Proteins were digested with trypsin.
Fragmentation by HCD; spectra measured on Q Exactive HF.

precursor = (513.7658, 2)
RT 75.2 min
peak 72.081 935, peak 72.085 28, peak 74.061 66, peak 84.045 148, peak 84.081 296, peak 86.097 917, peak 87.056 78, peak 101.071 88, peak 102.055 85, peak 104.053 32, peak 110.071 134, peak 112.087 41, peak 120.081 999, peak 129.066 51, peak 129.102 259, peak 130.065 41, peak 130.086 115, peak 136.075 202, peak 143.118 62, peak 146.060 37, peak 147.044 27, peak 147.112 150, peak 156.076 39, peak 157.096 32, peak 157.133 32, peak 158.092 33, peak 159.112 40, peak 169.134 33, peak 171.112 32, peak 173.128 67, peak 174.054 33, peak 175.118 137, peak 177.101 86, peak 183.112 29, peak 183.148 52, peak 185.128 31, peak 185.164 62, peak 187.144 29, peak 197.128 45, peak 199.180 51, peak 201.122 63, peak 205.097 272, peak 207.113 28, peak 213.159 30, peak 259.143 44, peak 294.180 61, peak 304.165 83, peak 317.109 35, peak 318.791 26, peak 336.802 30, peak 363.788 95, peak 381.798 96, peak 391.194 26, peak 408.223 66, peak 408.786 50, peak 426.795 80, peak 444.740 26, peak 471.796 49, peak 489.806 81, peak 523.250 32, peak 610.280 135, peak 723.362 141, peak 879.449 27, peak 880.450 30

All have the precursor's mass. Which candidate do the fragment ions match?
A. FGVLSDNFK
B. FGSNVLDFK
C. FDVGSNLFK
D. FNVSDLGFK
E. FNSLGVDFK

FGVLSDNFK, listed as A.

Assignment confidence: 99%
Peak identities: V immonium 72.081, K-NH3 immonium 84.081, L/I immonium 86.097, N immonium 87.056, F immonium 120.081, y1-H2O 129.102, y1-NH3 130.086, y1 147.112, internal GV 157.096, internal LS-CO 173.128, a2 177.101, internal LS-H2O 183.112, internal VL-CO 185.164, internal LS 201.122, b2 205.097, internal VL 213.159, y2 294.180, b3 304.165, internal SDN 317.109, y3-NH3 391.194, y3 408.223, y4 523.250, y5 610.280, y6 723.362, y8 879.449, y8 isotope 880.450